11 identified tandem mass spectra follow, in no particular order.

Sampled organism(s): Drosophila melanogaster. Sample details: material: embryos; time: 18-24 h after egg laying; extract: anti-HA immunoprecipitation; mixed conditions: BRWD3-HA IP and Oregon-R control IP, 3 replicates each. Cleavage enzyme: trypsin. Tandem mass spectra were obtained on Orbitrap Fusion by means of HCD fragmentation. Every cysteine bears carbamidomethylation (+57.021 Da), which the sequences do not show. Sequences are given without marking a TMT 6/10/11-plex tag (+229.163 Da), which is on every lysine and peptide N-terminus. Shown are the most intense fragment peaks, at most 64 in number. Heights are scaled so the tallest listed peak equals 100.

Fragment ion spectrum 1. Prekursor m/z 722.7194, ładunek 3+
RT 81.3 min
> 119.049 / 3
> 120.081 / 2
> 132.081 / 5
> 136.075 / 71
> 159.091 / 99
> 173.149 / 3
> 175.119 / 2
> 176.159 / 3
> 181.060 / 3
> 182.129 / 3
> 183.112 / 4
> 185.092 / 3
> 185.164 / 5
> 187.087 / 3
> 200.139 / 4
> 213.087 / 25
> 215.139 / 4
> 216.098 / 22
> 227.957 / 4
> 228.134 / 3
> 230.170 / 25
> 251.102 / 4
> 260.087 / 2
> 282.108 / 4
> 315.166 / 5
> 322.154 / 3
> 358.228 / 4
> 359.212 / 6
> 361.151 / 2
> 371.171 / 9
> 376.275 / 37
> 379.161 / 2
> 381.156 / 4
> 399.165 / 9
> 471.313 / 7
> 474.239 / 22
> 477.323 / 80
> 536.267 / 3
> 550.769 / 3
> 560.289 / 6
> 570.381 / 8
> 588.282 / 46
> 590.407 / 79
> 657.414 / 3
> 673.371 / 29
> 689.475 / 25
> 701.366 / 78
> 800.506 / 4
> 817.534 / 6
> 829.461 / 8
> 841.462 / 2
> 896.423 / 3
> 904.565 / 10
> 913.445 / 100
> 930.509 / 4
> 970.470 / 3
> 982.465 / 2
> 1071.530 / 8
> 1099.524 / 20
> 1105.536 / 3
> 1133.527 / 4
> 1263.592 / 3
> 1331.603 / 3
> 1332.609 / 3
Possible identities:
1. EDNLPDWYSQVITK - confident
Calculated mass: 2165.1410 Da
Matched intensity: 88%
Backbone bonds with an ion: 12 of 13
Measured neutral mass: 2165.136 Da
Ions assigned: imm Y = 136.075, imm W = 159.091, internal-PD-CO = 185.092, internal-NL-CO = 200.139, internal-PD = 213.087, internal-IT = 215.139, internal-SQ = 216.098, internal-NL = 228.134, whole tag = 230.170, internal-YS = 251.102, internal-SQV = 315.166, b1 = 359.212, internal-YSQ-H2O = 361.151, y1 = 376.275, internal-YSQ = 379.161, internal-PDW = 399.165, b2 = 474.239, y2 = 477.323, a3 = 560.289, b3 = 588.282, y3 = 590.407, a4 = 673.371, y4 = 689.475, b4 = 701.366, y5-NH3 = 800.506, y5 = 817.534, b6-NH3 = 896.423, y6 = 904.565, b6 = 913.445, a7 = 1071.530, b7 = 1099.524, b9-H2O = 1331.603, b9-H2O isotope = 1332.609

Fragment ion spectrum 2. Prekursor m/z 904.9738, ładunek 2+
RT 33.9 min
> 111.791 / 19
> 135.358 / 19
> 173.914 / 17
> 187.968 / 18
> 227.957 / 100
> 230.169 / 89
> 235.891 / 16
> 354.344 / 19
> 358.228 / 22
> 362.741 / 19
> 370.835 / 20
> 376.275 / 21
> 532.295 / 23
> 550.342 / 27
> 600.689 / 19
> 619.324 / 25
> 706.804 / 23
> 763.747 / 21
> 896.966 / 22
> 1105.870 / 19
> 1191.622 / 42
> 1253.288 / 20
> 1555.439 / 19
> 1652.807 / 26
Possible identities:
1. QSSSPQQASESSK - fairly confident
Calculated mass: 1807.9318 Da
Matched intensity: 31%
Backbone bonds with an ion: 5 of 12
Measured neutral mass: 1807.933 Da
Ions assigned: whole tag = 230.169, b1 = 358.228, y1 = 376.275, b3 = 532.295, y3 = 550.342, b4 = 619.324

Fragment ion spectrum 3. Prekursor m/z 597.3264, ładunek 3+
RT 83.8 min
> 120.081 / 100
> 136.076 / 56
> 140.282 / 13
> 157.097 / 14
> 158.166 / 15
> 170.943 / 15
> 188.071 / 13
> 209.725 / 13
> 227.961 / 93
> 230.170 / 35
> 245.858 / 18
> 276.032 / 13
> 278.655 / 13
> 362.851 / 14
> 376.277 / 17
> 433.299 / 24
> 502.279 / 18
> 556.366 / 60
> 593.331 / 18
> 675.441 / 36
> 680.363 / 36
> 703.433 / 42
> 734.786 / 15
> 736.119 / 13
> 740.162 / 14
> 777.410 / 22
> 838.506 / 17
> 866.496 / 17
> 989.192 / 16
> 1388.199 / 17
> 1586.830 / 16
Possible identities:
1. VLNFYFPSCGK - confident
Calculated mass: 1788.9639 Da
Matched intensity: 58%
Backbone bonds with an ion: 8 of 10
Measured neutral mass: 1788.957 Da
Ions assigned: imm F = 120.081, imm Y = 136.076, whole tag = 230.170, y1 = 376.277, y2 = 433.299, b3 = 556.366, y3 = 593.331, a4 = 675.441, y4 = 680.363, b4 = 703.433, y5 = 777.410, a5 = 838.506, b5 = 866.496

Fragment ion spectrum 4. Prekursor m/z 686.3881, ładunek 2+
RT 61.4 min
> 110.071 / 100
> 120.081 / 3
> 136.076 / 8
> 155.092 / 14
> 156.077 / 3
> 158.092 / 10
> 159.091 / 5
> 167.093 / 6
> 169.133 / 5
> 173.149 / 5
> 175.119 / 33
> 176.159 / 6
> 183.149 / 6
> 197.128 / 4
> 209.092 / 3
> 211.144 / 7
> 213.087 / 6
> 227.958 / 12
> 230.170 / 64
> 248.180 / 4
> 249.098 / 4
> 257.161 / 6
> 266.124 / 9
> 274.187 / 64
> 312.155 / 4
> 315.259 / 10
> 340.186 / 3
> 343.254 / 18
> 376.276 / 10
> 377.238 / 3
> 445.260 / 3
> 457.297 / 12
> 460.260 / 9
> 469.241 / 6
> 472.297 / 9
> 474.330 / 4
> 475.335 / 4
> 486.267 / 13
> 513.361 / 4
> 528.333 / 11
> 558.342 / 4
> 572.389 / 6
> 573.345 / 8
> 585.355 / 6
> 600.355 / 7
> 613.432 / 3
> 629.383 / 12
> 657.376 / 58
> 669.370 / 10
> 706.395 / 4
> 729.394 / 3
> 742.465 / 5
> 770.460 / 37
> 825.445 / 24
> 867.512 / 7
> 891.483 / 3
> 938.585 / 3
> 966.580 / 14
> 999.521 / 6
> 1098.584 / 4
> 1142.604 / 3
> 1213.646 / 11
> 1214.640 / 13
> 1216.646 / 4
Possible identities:
1. LNQWNNVVR - confident
Calculated mass: 1370.7622 Da
Matched intensity: 31%
Backbone bonds with an ion: 6 of 8
Measured neutral mass: 1370.762 Da
Ions assigned: y1-NH3 = 158.092, imm W = 159.091, y1 = 175.119, whole tag = 230.170, y2-NH3 = 257.161, y2 = 274.187, a1 = 315.259, b1 = 343.254, b2 = 457.297, b3 = 585.355, b6 = 999.521, b7 = 1098.584

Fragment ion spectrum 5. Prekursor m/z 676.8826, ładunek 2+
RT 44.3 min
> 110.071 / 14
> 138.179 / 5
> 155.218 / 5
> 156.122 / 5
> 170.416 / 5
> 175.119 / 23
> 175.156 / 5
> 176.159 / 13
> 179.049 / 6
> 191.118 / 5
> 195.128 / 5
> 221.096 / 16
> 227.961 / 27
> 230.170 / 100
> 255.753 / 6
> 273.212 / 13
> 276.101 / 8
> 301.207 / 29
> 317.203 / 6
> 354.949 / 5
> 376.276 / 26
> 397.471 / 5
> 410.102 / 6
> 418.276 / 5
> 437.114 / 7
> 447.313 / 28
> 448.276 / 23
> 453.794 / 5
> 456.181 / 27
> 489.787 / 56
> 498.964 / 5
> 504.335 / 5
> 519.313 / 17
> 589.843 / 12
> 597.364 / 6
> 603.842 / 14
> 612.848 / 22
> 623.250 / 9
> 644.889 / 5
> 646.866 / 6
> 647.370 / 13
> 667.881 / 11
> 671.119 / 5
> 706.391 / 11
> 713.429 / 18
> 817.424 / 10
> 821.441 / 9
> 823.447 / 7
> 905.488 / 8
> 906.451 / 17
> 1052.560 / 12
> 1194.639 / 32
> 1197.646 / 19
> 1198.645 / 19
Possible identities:
1. AFAQGSDAK - confident
Calculated mass: 1351.7502 Da
Matched intensity: 41%
Backbone bonds with an ion: 6 of 8
Measured neutral mass: 1351.751 Da
Ions assigned: whole tag = 230.170, a1 = 273.212, b1 = 301.207, y1 = 376.276, y2 = 447.313, b2 = 448.276, b3 = 519.313, b4 = 647.370, precursor-H2O++ = 667.881, y5 = 706.391, y6-NH3 = 817.424, y7 = 905.488, b7 = 906.451, y8 = 1052.560

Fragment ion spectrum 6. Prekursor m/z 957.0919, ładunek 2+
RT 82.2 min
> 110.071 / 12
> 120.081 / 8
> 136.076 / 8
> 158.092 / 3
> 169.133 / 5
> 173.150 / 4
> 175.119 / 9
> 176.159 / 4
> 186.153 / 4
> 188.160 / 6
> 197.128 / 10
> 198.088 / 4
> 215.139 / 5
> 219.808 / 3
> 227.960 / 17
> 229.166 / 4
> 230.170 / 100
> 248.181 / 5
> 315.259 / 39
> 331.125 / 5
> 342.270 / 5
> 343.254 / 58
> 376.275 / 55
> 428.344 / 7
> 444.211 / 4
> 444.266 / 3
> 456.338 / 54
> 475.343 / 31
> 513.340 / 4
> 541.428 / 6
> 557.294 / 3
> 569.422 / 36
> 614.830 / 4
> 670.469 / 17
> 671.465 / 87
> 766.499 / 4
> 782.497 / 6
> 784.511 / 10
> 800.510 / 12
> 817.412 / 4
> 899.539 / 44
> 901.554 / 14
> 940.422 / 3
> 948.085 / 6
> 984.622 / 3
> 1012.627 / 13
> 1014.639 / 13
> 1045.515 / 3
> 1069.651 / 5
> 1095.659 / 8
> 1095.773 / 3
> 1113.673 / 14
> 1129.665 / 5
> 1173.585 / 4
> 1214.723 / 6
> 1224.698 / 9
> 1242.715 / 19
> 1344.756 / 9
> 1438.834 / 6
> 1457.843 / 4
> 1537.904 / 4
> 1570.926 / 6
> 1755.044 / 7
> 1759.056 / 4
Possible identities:
1. ILLTNDLTEPVVK - confident
Calculated mass: 1912.1651 Da
Matched intensity: 84%
Backbone bonds with an ion: 11 of 12
Measured neutral mass: 1912.169 Da
Ions assigned: internal-PV-CO = 169.133, internal-PV = 197.128, internal-LT = 215.139, whole tag = 230.170, a1 = 315.259, internal-TND = 331.125, b1 = 343.254, y1 = 376.275, a2 = 428.344, internal-LTND = 444.211, b2 = 456.338, y2 = 475.343, a3 = 541.428, b3 = 569.422, b4 = 670.469, y4 = 671.465, b5-H2O = 766.499, y5-H2O = 782.497, b5 = 784.511, y5 = 800.510, b6 = 899.539, y6 = 901.554, precursor-H2O++ = 948.085, a7 = 984.622, b7 = 1012.627, y7 = 1014.639, b8-H2O = 1095.659, b8 = 1113.673, y8 = 1129.665, a9 = 1214.723, b9-H2O = 1224.698, b9 = 1242.715, y10 = 1344.756, b11 = 1438.834, y11 = 1457.843, b12 = 1537.904, y12 = 1570.926

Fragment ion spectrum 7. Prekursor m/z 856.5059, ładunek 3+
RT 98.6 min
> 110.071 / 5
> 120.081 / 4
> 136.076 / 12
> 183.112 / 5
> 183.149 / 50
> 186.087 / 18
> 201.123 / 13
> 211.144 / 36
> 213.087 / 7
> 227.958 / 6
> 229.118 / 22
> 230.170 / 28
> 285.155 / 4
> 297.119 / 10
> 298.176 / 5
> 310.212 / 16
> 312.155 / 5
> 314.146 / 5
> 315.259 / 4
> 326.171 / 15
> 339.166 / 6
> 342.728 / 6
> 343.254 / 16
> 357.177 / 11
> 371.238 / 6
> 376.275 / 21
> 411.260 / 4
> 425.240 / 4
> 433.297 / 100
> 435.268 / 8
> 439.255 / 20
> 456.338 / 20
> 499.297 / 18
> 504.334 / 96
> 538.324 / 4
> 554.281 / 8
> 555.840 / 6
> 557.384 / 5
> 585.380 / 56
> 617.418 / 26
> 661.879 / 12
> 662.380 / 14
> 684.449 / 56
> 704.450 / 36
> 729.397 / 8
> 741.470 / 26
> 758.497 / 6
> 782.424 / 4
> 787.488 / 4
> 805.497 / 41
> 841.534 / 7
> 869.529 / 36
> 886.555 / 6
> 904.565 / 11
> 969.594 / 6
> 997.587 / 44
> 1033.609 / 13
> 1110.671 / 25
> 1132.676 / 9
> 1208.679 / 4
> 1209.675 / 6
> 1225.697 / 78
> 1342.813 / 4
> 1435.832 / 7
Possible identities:
1. LIEVGQQIDPIVEVTSLAGK - confident
Calculated mass: 2566.4987 Da
Matched intensity: 87%
Backbone bonds with an ion: 18 of 19
Measured neutral mass: 2566.496 Da
Ions assigned: internal-VT-H2O = 183.112, internal-PI-CO = 183.149, internal-GQ = 186.087, internal-VT = 201.123, internal-PI = 211.144, internal-DP = 213.087, internal-EV = 229.118, whole tag = 230.170, internal-VGQ = 285.155, internal-PIV = 310.212, internal-GQQ = 314.146, a1 = 315.259, internal-IDP = 326.171, b1 = 343.254, internal-QID = 357.177, y1 = 376.275, internal-DPIV = 425.240, y2 = 433.297, internal-IDPI = 439.255, b2 = 456.338, y3 = 504.334, internal-PIVEV = 538.324, a3 = 557.384, b3 = 585.380, y4 = 617.418, b4 = 684.449, y5 = 704.450, b5 = 741.470, y6-H2O = 787.488, y6 = 805.497, a6 = 841.534, b6 = 869.529, y7-H2O = 886.555, y7 = 904.565, a7 = 969.594, b7 = 997.587, y8 = 1033.609, b8 = 1110.671, y9 = 1132.676, b9-NH3 = 1208.679, b9-NH3 isotope = 1209.675, b9 = 1225.697, y11 = 1342.813, b11 = 1435.832

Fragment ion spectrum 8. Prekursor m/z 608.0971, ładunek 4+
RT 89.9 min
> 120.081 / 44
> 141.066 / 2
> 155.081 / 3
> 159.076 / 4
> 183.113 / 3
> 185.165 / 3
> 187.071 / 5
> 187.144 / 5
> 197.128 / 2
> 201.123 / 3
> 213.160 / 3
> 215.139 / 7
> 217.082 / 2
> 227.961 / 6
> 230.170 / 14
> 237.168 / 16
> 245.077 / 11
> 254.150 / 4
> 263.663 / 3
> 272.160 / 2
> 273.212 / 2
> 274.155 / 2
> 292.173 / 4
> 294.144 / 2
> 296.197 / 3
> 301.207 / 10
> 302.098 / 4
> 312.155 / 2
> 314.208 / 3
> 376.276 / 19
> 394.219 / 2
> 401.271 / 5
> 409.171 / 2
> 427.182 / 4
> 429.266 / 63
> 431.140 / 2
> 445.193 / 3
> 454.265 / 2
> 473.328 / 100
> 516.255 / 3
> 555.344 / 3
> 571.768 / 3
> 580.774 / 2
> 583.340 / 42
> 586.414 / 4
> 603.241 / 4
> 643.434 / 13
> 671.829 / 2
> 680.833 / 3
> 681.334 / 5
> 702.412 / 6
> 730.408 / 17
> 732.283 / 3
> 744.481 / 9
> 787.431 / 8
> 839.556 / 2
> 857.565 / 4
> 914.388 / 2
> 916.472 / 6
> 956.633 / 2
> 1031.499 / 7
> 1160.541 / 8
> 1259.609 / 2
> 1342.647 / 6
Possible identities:
1. AQPGFGEDEVTIVLTGLPK - confident
Calculated mass: 2428.3619 Da
Matched intensity: 90%
Backbone bonds with an ion: 16 of 18
Measured neutral mass: 2428.359 Da
Ions assigned: imm F = 120.081, internal-TG-H2O = 141.066, internal-PG = 155.081, internal-TG = 159.076, internal-VT-H2O = 183.113, internal-IV-CO = 185.165, internal-GE = 187.071, internal-TI-CO = 187.144, internal-TI-H2O = 197.128, internal-VT = 201.123, internal-IV = 213.160, internal-TI = 215.139, internal-ED-CO = 217.082, whole tag = 230.170, y2++ = 237.168, internal-ED = 245.077, internal-LTG-H2O = 254.150, internal-LTG = 272.160, a1 = 273.212, internal-VTI-H2O = 296.197, b1 = 301.207, internal-GED = 302.098, internal-VTI = 314.208, y1 = 376.276, a2 = 401.271, b2 = 429.266, internal-GEDE = 431.140, internal-DEVT = 445.193, y2 = 473.328, a4 = 555.344, b4 = 583.340, y3 = 586.414, internal-PGFGED = 603.241, y4 = 643.434, a5 = 702.412, b5 = 730.408, y5 = 744.481, b6 = 787.431, y6-H2O = 839.556, y6 = 857.565, b7 = 916.472, y7 = 956.633, b8 = 1031.499, b9 = 1160.541, b10 = 1259.609, b11-H2O = 1342.647

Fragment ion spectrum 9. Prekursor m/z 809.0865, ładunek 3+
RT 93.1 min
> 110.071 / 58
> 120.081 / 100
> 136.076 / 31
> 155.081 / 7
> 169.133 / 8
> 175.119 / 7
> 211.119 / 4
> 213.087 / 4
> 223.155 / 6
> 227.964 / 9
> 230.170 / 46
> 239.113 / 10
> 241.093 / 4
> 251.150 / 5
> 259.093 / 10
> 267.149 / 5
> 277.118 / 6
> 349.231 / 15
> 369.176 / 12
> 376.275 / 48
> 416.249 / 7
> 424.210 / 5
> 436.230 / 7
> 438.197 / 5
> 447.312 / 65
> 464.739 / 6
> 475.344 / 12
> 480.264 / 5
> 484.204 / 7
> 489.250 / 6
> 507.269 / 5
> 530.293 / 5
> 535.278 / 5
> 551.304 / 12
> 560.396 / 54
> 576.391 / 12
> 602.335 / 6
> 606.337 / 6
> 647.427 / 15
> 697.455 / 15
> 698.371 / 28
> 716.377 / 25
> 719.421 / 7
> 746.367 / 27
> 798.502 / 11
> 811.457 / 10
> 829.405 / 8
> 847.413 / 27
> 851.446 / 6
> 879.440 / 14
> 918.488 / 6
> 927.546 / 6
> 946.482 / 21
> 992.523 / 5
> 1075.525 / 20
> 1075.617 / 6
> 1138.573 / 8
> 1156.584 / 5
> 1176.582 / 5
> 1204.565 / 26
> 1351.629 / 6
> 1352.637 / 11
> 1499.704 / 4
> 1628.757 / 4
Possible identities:
1. WNTDTVEEFFETHLAK - confident
Calculated mass: 2424.2367 Da
Matched intensity: 65%
Backbone bonds with an ion: 14 of 15
Measured neutral mass: 2424.238 Da
Ions assigned: imm H = 110.071, imm F = 120.081, internal-TH-CO = 211.119, internal-HL-CO = 223.155, whole tag = 230.170, internal-TH = 239.113, internal-HL = 251.150, internal-EE = 259.093, internal-EF = 277.118, y4++ = 349.231, y1 = 376.275, b1 = 416.249, y2 = 447.312, b2 = 530.293, y3 = 560.396, y8-H2O++ = 602.335, y4 = 697.455, b4 = 746.367, y5 = 798.502, b5-H2O = 829.405, b5 = 847.413, a6 = 918.488, y6 = 927.546, b6 = 946.482, b7 = 1075.525, b8 = 1204.565, b9 = 1351.629

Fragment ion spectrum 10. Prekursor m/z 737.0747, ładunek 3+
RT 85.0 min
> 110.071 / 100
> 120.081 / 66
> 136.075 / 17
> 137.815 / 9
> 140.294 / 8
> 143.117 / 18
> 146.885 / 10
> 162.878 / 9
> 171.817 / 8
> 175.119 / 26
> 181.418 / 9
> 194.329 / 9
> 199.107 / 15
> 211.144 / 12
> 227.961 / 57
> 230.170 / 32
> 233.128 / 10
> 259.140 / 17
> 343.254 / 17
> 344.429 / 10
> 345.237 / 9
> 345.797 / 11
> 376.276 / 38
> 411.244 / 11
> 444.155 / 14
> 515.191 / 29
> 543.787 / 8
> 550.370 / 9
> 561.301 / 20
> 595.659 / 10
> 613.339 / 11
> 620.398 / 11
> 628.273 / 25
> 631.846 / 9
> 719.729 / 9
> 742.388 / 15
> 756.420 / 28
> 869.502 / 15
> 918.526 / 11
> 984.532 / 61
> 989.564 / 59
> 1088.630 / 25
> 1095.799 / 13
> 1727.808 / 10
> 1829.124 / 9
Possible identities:
1. IGNQNLDHVAETIVSITR - fairly confident
Calculated mass: 2208.2065 Da
Matched intensity: 44%
Backbone bonds with an ion: 8 of 17
Measured neutral mass: 2208.202 Da
Ions assigned: imm H = 110.071, y1 = 175.119, whole tag = 230.170, y2-NH3 = 259.140, b1 = 343.254, b8++ = 561.301, b5 = 756.420, b6 = 869.502, y8 = 918.526, b7 = 984.532, y9 = 989.564, y10 = 1088.630

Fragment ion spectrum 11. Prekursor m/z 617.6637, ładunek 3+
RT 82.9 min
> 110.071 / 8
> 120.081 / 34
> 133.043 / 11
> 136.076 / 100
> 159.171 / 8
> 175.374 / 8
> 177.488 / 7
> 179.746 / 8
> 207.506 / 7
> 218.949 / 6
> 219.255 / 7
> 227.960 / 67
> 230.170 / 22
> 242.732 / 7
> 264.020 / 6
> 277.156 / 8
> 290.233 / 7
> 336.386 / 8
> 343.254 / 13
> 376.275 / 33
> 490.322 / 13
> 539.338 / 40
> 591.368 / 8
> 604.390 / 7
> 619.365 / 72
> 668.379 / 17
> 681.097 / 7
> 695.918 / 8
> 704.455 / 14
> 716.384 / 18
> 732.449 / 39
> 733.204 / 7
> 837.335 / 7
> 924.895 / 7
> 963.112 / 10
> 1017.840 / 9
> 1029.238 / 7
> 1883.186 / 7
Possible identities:
1. LFEIYQCEYK - confident
Calculated mass: 1849.9690 Da
Matched intensity: 63%
Backbone bonds with an ion: 7 of 9
Measured neutral mass: 1849.969 Da
Ions assigned: imm F = 120.081, imm C(cam) = 133.043, imm Y = 136.076, whole tag = 230.170, internal-IY = 277.156, b1 = 343.254, y1 = 376.275, b2 = 490.322, y2 = 539.338, a3 = 591.368, b3 = 619.365, y3 = 668.379, a4 = 704.455, b4 = 732.449